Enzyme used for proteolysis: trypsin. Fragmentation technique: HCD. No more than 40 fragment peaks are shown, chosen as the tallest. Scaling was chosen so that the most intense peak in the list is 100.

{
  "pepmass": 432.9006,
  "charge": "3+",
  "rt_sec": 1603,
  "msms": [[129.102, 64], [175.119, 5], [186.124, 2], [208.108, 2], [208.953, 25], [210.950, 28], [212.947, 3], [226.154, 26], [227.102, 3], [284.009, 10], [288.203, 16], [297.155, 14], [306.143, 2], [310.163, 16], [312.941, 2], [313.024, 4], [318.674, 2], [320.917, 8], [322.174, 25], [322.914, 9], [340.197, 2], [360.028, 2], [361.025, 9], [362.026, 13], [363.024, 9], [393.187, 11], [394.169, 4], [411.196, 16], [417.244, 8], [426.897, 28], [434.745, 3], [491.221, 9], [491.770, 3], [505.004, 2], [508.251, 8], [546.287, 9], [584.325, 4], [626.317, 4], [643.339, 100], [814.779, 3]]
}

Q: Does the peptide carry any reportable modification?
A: The answer is no.

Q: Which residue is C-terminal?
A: Arginine [R].

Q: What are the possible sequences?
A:
- EGKNPKPEELR | confident

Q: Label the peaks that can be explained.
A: y1+ = 175.119, internal-GK = 186.124, internal-PK = 226.154, internal-PE = 227.102, y2+ = 288.203, b3-H2O+ = 297.155, b6-H2O++ = 318.674, y5++ = 322.174, internal-KNP = 340.197, b4-H2O+ = 411.196, y3+ = 417.244, precursor-H2O+++ = 426.897, y7++ = 434.745, y8++ = 491.770, b5-H2O+ = 508.251, y4+ = 546.287, y10++ = 584.325, y5-NH3+ = 626.317, y5+ = 643.339

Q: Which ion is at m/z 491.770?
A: Identity of m/z 491.770: y8++ - the last 8 residues (NPKPEELR), charge 2+.

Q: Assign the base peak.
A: Ion: y5+. m/z: 643.339. Corresponds to the last 5 residues (PEELR), charge 1+.

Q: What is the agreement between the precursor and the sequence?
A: With a calculated m/z of 432.9017, the error comes to -2.6 ppm.

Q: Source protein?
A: Protein PALS1 (PALS1, Q8N3R9), residues 612 to 622.